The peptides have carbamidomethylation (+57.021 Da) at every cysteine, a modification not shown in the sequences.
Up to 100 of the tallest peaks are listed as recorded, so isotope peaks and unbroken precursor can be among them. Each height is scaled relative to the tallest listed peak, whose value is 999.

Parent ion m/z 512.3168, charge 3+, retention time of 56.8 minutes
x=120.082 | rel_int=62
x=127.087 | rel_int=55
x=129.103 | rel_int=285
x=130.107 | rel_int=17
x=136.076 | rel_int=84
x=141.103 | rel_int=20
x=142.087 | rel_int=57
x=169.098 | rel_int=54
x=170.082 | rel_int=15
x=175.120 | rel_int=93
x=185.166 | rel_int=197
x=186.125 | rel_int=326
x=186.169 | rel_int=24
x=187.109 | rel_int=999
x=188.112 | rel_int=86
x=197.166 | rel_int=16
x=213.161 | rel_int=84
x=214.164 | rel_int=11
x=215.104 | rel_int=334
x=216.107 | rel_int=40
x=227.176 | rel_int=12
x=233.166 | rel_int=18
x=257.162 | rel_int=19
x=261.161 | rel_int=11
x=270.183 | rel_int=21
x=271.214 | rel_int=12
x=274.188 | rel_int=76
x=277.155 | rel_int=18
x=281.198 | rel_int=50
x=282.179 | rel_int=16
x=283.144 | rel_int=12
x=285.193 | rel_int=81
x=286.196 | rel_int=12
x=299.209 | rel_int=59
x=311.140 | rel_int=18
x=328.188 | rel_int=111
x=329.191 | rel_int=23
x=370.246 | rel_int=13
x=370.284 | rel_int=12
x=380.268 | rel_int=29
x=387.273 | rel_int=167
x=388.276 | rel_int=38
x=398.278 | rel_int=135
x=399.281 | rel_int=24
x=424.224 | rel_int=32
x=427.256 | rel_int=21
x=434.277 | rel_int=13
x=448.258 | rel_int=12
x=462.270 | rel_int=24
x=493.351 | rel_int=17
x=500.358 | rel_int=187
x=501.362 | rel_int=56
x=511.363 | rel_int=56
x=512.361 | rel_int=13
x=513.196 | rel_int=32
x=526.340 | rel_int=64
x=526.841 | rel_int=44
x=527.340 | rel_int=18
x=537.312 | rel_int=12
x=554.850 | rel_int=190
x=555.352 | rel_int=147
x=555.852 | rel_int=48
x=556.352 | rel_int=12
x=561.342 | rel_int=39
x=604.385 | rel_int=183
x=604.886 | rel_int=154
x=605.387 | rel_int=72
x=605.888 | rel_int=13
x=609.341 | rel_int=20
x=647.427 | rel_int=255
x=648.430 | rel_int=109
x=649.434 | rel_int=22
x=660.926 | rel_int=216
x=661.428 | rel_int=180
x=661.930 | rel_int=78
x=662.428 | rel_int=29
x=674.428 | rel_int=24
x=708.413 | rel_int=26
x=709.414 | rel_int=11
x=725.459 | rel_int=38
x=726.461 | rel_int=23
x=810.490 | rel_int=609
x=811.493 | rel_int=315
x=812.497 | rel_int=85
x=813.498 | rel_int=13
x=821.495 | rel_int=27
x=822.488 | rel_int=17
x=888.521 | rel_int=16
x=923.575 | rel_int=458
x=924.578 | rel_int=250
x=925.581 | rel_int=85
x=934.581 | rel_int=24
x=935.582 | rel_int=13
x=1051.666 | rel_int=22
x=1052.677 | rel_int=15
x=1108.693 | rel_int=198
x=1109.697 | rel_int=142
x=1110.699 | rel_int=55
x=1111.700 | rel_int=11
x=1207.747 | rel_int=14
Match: DVIVGKIYFLLVR
Confidence in the match: 0.99
Calculated monoisotopic mass: 1533.9283 Da | Precursor mass error: +0.2 ppm | Backbone bonds with an ion: 11 of 12 | Observed mass: 1533.929 Da | Stretches of unproven order: D1-V2
Assigned peaks: 187.109 -> a2 | 810.490 -> y6 | 923.575 -> y7 | 215.104 -> b2 | 186.125 -> internal GK | 811.493 -> y6 iso1 | 647.427 -> y5 | 924.578 -> y7 iso1 | 660.926 -> y11^2 | 1108.693 -> y9 | 185.166 -> internal VI-CO | 554.850 -> y9^2 | 500.358 -> y4 | 604.385 -> y10^2 | 661.428 -> y11^2 iso1 | 387.273 -> y3 | 604.886 -> y10^2 iso1 | 555.352 -> y9^2 iso1 | 1109.697 -> y9 iso1 | 398.278 -> internal IVGK | 328.188 -> b3 | 648.430 -> y5 iso1 | 175.120 -> y1 | 188.112 -> a2 iso1 | 812.497 -> y6 iso2 | 925.581 -> y7 iso2 | 213.161 -> internal VI | 136.076 -> imm Y | 285.193 -> internal VGK | 661.930 -> y11^2 iso2 | 274.188 -> y2 | 605.387 -> y10^2 iso2 | 526.340 -> y8^2 | 120.082 -> imm F | 299.209 -> internal GKI | 501.362 -> y4 iso1 | 1110.699 -> y9 iso2 | 555.852 -> y9^2 iso2 | 526.841 -> y8^2 iso1 | 216.107 -> b2 iso1 | 725.459 -> b7 | 388.276 -> y3 iso1 | 424.224 -> internal IYF | 662.428 -> y11^2 iso3 | 186.169 -> internal VI-CO iso1 | 462.270 -> internal GKIY | 399.281 -> internal IVGK iso1 | 726.461 -> b7 iso1 | 329.191 -> b3 iso1 | 1051.666 -> y8 | 649.434 -> y5 iso2 | 427.256 -> b4 | 270.183 -> internal IVG | 257.162 -> y2-NH3 | 233.166 -> internal FL-CO | 277.155 -> internal IY | 527.340 -> y8^2 iso2 | 311.140 -> internal YF | 888.521 -> b8 | 1052.677 -> y8 iso1 | 813.498 -> y6 iso3 | 370.246 -> y3-NH3 | 605.888 -> y10^2 iso3 | 283.144 -> internal YF-CO | 556.352 -> y9^2 iso3 | 286.196 -> internal VGK iso1 | 227.176 -> internal LL | 537.312 -> internal IYFL | 261.161 -> internal FL | 1111.700 -> y9 iso3 | 214.164 -> internal VI iso1

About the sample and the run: The analysed material came from Homo sapiens. Proteolysis: trypsin. MS2 fragmentation method: HCD.